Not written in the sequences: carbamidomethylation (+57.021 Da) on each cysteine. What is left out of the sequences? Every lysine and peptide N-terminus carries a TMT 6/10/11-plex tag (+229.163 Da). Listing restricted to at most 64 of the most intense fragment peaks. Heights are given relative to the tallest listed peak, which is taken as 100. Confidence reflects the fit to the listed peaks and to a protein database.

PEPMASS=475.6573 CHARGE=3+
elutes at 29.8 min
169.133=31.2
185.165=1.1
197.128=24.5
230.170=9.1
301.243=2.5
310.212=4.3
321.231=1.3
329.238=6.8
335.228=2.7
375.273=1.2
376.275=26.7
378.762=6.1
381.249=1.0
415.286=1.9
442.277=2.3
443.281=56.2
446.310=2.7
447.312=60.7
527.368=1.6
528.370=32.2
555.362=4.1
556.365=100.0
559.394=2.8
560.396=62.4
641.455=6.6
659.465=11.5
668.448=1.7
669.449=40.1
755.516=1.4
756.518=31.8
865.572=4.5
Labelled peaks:
y1	376.275
y2	447.312
y3	560.396
y4	659.465
y5	756.518
y5++	378.762
b1	329.238
b2	443.281
b3	556.365
b4	669.449
b6	865.572
y4-H2O	641.455
a1	301.243
a2	415.286
a3	528.370
int PV-CO	169.133
int PV	197.128
int IPV	310.212
int PVIA	381.249
intact tag	230.170
Candidates, best first: {"VNLIPVIAK": "99%"}
Formula: C62[13C]8H123N13[15N]2O15
Monoisotopic mass: 1423.9532 Da
Explained intensity: 96%
Cleavages seen: 8 of 8

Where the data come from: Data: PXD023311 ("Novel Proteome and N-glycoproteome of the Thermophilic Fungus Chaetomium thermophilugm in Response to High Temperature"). Sample species: Thermochaetoides thermophila. Recorded for this sample: strain: CGMCC 3.17990; material: mycelium; medium: CCM medium; time: 3 days growth; temperature: 30, 50 and 55 °C mixed in one TMT set; fraction: 18. The enzyme used for digestion was trypsin. Instrument: Q Exactive Plus (fragmentation by HCD).